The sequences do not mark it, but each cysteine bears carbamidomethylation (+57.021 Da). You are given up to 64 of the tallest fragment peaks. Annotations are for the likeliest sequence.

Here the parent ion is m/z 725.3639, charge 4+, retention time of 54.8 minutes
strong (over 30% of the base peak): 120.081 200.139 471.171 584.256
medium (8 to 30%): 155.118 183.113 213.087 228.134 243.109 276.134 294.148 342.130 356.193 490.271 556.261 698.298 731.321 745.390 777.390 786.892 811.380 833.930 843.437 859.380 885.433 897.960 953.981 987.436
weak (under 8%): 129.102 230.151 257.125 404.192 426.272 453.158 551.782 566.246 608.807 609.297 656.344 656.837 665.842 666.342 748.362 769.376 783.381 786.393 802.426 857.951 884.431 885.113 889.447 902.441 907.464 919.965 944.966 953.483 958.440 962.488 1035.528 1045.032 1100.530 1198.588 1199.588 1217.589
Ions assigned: a2 at 200.139 | PDEE internal at 471.171 | PDEEI internal at 584.256 | immonium F at 120.081 | b2 at 228.134 | PDE internal at 342.130 | b7 at 811.380 | y19^3 at 777.390 | FQ internal at 276.134 | y2 at 294.148 | PDEEIF internal at 731.321 | PD internal at 213.087 | y14-H2O^2 at 833.930 | y13^2+i at 786.892 | NQ internal at 243.109 | b6 at 698.298 | y4-H2O at 490.271 | QLN internal at 356.193 | y15-H2O^2 at 897.960 | y17-H2O^2 at 1035.528 | y13^2 at 786.393 | y1-H2O at 129.102 | y11-H2O^2 at 656.344 | y2-CH4SO at 230.151 | y16-NH3^2 at 962.488 | y7-H2O at 884.431 | y9^2 at 551.782 | y10^2 at 608.807 | QQ internal at 257.125 | y10-NH3 at 1199.588 | y6-NH3 at 748.362 | y10-H2O at 1198.588 | b8 at 958.440 | y11-NH3^2 at 656.837 | FQQ internal at 404.192 | y7 at 902.441
Call: NLPDEEIFQQLNQLNSLHQETIM[Oxidation]K (90%)
Mods: oxidation on M23
Molecular formula: C125H200N34O43S
Explained intensity: 72%
Bonds covered: 10 of 23
Source protein: COMM domain-containing protein 8 (COMMD8, Q9NX08)
Position in protein: 69-92
Species: Homo sapiens

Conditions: Sample origin: Homo sapiens. Proteolysis: trypsin. Fragmentation type: HCD.